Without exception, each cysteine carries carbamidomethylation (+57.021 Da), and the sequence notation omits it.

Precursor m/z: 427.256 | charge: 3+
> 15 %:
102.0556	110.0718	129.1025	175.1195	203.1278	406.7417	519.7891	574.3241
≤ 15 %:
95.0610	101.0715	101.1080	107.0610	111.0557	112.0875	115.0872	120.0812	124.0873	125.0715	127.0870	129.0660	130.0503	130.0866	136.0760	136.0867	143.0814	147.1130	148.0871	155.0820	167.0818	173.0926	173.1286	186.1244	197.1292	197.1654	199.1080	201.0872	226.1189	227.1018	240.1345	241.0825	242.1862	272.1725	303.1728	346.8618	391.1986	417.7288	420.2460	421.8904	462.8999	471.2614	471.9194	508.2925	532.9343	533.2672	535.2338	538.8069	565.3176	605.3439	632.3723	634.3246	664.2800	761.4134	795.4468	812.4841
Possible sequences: {"KIPEPSPVTRR": "90%"}
PTMs: none | Calculated mass: 1278.7408 Da | Backbone bonds with an ion: 4 of 10 | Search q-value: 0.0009 | From protein: Kinesin-like protein KIF21A (KIF21A, Q7Z4S6) | Residues: 1234-1244
Peak labels:
| m/z | ion |
|---|---|
| 101.1080 | a1 |
| 102.0556 | E immonium |
| 112.0875 | R-NH3 immonium |
| 175.1195 | y1 |
| 242.1862 | b2 |
| 346.8618 | y9 3+ |
| 406.7417 | y7 2+ |
| 471.2614 | y8 2+ |
| 519.7891 | y9 2+ |
| 795.4468 | y7-NH3 |
| 812.4841 | y7 |

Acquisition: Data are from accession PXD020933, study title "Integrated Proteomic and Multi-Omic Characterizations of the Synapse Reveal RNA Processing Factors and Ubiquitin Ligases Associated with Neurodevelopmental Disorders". The study covers Homo sapiens and Mus musculus. The study maps the composition of the excitatory synapse by proteomics of postsynaptic density (PSD) preparations from human iPSC-derived induced neurons and third-trimester fetal human cortex. It also maps the interactors of the neurodevelopmental disorder proteins CUL3 and DDX3X by immunoprecipitation from adult mouse cortex, with IgG as control. The sample: strain: hiPSC-derived induced neurons; material: induced neurons; time: 3 weeks; extract: postsynaptic density fraction. The protein sample was treated with trypsin for digestion. Acquisition details: instrument Q Exactive, fragmentation HCD.